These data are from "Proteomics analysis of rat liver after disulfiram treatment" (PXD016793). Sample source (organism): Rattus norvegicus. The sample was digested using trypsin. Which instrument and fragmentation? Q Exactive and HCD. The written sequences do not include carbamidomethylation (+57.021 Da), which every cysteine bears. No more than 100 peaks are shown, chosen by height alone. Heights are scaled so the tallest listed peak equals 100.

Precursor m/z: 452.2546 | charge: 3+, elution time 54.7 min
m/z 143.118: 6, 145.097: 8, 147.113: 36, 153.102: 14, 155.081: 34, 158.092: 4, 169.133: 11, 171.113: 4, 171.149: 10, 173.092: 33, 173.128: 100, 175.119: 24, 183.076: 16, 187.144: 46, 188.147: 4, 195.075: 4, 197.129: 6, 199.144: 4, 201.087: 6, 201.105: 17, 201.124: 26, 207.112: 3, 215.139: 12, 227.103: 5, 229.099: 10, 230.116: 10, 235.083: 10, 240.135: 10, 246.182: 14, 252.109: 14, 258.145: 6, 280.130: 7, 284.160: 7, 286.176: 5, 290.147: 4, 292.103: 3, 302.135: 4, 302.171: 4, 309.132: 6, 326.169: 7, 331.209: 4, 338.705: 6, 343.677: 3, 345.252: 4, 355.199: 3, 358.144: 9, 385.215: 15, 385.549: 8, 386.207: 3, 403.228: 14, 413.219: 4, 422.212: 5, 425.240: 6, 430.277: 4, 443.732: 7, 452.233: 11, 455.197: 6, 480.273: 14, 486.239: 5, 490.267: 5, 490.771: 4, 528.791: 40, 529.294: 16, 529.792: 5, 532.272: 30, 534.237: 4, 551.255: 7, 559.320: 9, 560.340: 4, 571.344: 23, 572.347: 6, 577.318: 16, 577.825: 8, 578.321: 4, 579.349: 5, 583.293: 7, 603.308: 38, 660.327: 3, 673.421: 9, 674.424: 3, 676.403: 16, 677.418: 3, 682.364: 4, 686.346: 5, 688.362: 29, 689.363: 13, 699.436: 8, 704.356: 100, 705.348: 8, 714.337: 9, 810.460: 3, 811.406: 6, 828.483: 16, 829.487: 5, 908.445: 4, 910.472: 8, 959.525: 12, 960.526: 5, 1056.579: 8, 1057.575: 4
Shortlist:
- NHGLEKPVSFVK - 90%
Calculated mass: 1353.7405 Da
Explained intensity: 11%
Cleavages seen: 9 of 11
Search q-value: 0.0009
Marked peaks:
147.113: y1
676.403: y6
246.182: y2
252.109: b2
235.083: b2-NH3
551.255: b5
309.132: b3
197.129: y3++
338.705: y6++
579.349: y5
422.212: b4
292.103: b3-NH3
Apparently also in the isolation window: EAPPMEKPEVVK, charge 3, m/z 451.91; its peaks: b2 201.087, y3 345.252, y5 571.344, y6 699.436, y7 828.483, y8 959.525, y9 1056.579